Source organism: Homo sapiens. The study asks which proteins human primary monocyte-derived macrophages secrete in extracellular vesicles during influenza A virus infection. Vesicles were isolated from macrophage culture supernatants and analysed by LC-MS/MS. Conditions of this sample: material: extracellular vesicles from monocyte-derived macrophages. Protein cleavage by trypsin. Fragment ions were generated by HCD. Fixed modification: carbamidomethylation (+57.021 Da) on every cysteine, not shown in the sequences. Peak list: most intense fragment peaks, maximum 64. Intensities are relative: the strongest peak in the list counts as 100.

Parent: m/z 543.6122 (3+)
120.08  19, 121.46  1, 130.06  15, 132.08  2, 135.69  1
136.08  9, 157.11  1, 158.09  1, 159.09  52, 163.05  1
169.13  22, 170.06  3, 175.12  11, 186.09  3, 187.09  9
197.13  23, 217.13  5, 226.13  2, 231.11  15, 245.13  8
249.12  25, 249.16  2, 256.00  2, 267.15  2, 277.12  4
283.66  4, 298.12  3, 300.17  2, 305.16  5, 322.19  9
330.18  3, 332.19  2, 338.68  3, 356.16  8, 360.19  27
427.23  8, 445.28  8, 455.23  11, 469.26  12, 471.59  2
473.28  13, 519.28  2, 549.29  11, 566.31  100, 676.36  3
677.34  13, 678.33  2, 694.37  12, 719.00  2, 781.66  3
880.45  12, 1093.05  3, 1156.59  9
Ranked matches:
* EFPVYLWQPFFR (confident)
Molecular formula: C84H109N17O17
Precursor error: -2.4 ppm
Matched intensity: 81%
Source protein: Protein Niban 1 (NIBAN1, Q9BZQ8)
Location: 161-172
Precursor neutral mass: 1627.815 Da
What each peak is:
120.08  19 imm. F, 121.46  1 none, 130.06  15 none, 132.08  2 none, 135.69  1 none
136.08  9 imm. Y, 157.11  1 y1-H2O, 158.09  1 y1-NH3, 159.09  52 imm. W, 163.05  1 none
169.13  22 internal PV-CO, 170.06  3 none, 175.12  11 y1, 186.09  3 none, 187.09  9 none
197.13  23 internal PV, 217.13  5 internal FP-CO, 226.13  2 none, 231.11  15 none, 245.13  8 internal FP
249.12  25 a2, 249.16  2 none, 256.00  2 none, 267.15  2 none, 277.12  4 b2
283.66  4 y4 2+, 298.12  3 none, 300.17  2 internal LW, 305.16  5 y2-NH3, 322.19  9 y2
330.18  3 none, 332.19  2 none, 338.68  3 none, 356.16  8 b3-H2O, 360.19  27 internal PVY
427.23  8 none, 445.28  8 none, 455.23  11 b4-H2O, 469.26  12 y3, 471.59  2 none
473.28  13 internal PVYL, 519.28  2 none, 549.29  11 y4-NH3, 566.31  100 y4, 676.36  3 none
677.34  13 y5-NH3, 678.33  2 none, 694.37  12 y5, 719.00  2 none, 781.66  3 none
880.45  12 y6, 1093.05  3 none, 1156.59  9 y8